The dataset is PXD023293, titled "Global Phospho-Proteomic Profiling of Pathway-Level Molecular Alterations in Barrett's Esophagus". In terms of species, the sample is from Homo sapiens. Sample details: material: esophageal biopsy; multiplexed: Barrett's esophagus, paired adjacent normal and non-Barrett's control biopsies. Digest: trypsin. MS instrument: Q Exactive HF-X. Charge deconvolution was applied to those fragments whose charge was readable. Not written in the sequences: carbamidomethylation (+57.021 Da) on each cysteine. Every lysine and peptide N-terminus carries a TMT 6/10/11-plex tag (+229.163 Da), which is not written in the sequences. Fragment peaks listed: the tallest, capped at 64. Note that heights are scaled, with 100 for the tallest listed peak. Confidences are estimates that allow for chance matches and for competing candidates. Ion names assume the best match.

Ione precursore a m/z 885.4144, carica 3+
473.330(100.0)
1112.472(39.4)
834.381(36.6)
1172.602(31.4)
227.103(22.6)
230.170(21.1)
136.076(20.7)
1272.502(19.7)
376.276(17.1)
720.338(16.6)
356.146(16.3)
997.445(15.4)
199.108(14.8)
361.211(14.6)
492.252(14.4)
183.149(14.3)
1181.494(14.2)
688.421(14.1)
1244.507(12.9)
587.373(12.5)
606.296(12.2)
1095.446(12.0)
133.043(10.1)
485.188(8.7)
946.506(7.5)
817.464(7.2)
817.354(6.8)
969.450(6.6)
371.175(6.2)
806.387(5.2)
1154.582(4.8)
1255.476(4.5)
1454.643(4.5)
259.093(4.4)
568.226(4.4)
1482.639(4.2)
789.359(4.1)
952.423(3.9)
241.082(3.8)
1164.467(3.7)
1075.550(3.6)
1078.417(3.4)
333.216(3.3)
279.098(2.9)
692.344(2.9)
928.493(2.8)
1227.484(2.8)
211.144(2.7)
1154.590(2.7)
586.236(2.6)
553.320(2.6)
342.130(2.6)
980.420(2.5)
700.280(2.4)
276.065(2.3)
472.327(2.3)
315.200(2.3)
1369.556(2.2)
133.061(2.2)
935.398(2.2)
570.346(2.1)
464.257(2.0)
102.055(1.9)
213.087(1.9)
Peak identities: 473.330 y2 | 1112.472 b7 | 834.381 b5 | 1172.602 y8 | 227.103 internal-PE | 230.170 intact tag | 136.076 imm Y | 1272.502 b8 | 376.276 y1 | 720.338 b4 | 356.146 internal-PEE | 997.445 b6 | 199.108 internal-PE-CO | 361.211 b1 | 492.252 b2 | 183.149 internal-PL-CO | 688.421 y4 | 1244.507 a8 | 587.373 y3 | 606.296 b3 | 1095.446 b7-NH3 | 133.043 imm C(cam) | 485.188 internal-PEEE | 946.506 y6 | 817.464 y5 | 817.354 b5-NH3 | 969.450 a6 | 371.175 internal-CPL | 806.387 a5 | 1255.476 b8-NH3 | 1454.643 a10 | 259.093 internal-EE | 1482.639 b10 | 241.082 internal-EE-H2O | 1075.550 y7 | 333.216 a1 | 279.098 internal-YD | 692.344 a4 | 928.493 y6-H2O | 211.144 internal-PL | 1154.590 y8-H2O | 586.236 internal-PEEET | 980.420 b6-NH3 | 700.280 internal-PEEETN | 276.065 internal-DC | 1369.556 b9 | 570.346 y3-NH3 | 464.257 a2 | 102.055 imm E
Candidates, best first: {"MMNNNYDCPLPEEETNPK": "secure"}
PTMs: only the fixed ones | Calculated mass: 2653.2228 Da | Precursor error: -0.5 ppm | Intensity explained: 91% | Bond coverage: 17 of 17 | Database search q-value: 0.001 | Source protein: Plakophilin-1 (PKP1, Q13835) | Species: Homo sapiens | Observed mass: 2653.221 Da | Order not shown by the fragments: none